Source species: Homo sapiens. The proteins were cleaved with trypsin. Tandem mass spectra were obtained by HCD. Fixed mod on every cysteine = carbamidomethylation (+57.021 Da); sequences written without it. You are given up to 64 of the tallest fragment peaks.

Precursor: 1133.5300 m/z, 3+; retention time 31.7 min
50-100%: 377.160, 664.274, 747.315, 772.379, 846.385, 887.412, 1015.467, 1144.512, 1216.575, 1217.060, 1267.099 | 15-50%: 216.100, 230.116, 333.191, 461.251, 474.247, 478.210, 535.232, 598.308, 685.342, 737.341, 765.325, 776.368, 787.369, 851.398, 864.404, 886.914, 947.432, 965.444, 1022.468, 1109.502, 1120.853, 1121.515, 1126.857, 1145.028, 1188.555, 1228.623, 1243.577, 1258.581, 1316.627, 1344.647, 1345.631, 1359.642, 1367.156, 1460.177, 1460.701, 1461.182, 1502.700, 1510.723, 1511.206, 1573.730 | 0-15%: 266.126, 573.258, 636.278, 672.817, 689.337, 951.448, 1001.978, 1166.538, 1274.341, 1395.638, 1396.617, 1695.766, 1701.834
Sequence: [+42.0106]-AHQTGETVTGSGTQTQAGATQTVEQDSSHQTGR
P(correct): 0.99
Calculated mass: 3397.5367 Da
Precursor error: +9.3 ppm
Matched intensity: 46%
Cleavages seen: 19 of 32
From protein: Cornulin (CRNN, Q9UBG3)
Protein's organism: Homo sapiens
Observed mass: 3397.568 Da
Order not shown by the fragments: A1-Q3, G5-E6, G10-Q16, G18-A19, T20-Q21, T31-R33
Fragment annotation: 230.116 (QT internal) | 266.126 (HQ internal) | 333.191 (y3) | 461.251 (y4) | 598.308 (y5) | 672.817 (y12++) | 685.342 (y6) | 772.379 (y7) | 787.369 (y14++) | 851.398 (y16++) | 886.914 (y17++) | 887.412 (y8) | 1015.467 (y9) | 1144.512 (y10) | 1216.575 (y24++) | 1243.577 (y11) | 1258.581 (y25-NH3++) | 1267.099 (y25++) | 1316.627 (y26++) | 1344.647 (y12) | 1367.156 (y27++) | 1460.177 (y29++) | 1461.182 (b29-NH3++) | 1510.723 (y30++) | 1573.730 (y14)